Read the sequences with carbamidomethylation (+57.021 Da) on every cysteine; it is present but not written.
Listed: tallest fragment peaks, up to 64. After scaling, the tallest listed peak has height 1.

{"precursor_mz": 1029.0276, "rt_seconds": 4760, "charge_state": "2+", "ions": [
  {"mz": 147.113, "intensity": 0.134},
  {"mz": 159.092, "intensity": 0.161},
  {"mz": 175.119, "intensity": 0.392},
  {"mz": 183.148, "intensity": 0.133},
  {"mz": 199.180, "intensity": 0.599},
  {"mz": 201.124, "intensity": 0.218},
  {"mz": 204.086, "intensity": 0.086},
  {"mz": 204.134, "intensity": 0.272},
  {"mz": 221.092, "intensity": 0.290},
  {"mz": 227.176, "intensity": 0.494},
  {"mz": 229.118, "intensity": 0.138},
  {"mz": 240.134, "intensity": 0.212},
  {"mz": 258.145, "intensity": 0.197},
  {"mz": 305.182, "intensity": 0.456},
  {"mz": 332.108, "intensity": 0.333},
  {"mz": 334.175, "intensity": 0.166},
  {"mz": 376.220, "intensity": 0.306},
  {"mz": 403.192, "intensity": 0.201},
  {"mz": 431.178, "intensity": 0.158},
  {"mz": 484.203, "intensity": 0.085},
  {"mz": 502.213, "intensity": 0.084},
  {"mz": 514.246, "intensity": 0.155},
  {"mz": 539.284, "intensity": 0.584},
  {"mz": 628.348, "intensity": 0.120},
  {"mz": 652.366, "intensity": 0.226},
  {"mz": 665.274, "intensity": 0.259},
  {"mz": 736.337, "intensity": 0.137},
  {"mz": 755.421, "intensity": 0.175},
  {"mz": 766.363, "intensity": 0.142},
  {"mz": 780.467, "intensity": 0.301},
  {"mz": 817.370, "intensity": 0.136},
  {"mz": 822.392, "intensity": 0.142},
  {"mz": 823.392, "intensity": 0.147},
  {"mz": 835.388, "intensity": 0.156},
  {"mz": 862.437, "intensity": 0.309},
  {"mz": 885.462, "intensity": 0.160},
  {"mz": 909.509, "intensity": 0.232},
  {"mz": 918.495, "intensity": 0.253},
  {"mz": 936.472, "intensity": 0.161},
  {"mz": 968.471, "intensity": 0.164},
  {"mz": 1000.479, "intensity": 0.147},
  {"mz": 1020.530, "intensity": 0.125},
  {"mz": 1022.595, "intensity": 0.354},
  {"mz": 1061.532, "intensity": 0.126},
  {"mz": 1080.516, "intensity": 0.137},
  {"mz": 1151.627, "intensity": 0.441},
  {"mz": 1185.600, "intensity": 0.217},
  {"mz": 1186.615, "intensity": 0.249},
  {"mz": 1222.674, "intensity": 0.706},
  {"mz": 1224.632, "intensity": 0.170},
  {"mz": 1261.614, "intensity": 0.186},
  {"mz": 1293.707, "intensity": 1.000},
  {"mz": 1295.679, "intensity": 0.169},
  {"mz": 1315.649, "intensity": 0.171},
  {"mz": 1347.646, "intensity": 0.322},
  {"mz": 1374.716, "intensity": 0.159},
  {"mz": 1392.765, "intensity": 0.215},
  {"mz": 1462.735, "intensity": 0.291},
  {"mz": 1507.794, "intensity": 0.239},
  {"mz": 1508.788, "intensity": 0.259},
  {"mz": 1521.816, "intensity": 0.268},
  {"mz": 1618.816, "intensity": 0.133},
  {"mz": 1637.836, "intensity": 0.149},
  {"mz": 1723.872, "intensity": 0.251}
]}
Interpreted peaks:
y12+: 1293.707
y11+: 1222.674
y5+: 539.284
y3+: 305.182
y10+: 1151.627
y9+: 1022.595
internal SED: 332.108
y16++: 862.437
y4+: 376.220
y7+: 780.467
b2+: 221.092
y2+: 204.134
b6+: 665.274
y14+ 13C: 1508.788
y16+: 1723.872
y14+: 1507.794
y8+: 909.509
y6+: 652.366
internal IS: 201.124
y13+: 1392.765
internal EK-H2O: 240.134
b4-H2O+: 403.192
internal EK: 258.145
b3+: 334.175
internal SEDV: 431.178
b8+: 835.388
b8-H2O+: 817.370
y1+: 147.113
y15-H2O+: 1618.816
parent-NH3++: 1020.530
Hits:
1. YGISEDVAAELEKIYATGK - 0.99
Modified residues: none; Calculated monoisotopic mass: 2056.0365 Da; Precursor mass error: +2.0 ppm; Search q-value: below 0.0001; Protein match: RRM domain-containing protein (DPMN_042834, A0A9D4HZ43); Location: 32-50; Organism: Dreissena polymorpha; Neutral mass: 2056.041 Da; Stretches of unproven order: Y1-G2, S4-E5

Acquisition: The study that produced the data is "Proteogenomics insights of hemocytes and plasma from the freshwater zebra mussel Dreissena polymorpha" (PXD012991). Sample origin: Dreissena polymorpha. Digestion: trypsin. The peptides were measured on Q Exactive.